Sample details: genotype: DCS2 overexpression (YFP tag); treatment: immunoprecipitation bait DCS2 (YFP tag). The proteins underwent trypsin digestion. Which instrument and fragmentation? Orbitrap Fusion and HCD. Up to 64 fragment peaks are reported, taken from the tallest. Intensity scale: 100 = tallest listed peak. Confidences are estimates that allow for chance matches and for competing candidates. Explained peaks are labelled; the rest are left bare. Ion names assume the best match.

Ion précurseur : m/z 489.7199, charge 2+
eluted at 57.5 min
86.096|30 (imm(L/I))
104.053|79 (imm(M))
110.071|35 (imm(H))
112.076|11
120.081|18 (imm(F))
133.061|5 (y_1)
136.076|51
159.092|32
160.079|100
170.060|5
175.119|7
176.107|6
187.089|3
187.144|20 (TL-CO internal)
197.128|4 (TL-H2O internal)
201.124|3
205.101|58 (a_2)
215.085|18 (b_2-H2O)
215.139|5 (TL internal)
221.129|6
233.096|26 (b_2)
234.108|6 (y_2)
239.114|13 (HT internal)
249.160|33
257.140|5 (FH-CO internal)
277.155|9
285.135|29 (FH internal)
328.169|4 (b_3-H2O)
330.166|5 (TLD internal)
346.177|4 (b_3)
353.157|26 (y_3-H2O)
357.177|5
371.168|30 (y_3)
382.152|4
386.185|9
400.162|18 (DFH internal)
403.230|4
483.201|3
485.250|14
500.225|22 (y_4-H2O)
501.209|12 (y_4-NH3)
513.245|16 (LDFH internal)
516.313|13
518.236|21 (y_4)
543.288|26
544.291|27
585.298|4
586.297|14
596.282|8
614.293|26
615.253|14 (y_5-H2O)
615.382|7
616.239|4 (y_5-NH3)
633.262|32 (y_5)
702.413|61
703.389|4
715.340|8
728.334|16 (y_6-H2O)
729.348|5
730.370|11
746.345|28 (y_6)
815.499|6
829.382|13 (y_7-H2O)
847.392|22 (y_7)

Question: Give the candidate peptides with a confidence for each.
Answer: MTLDFHTN
ID confidence: secure, 99%
Alternative assignments: none found

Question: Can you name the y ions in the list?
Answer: y1, y2, y3, y4, y5, y6 and y7.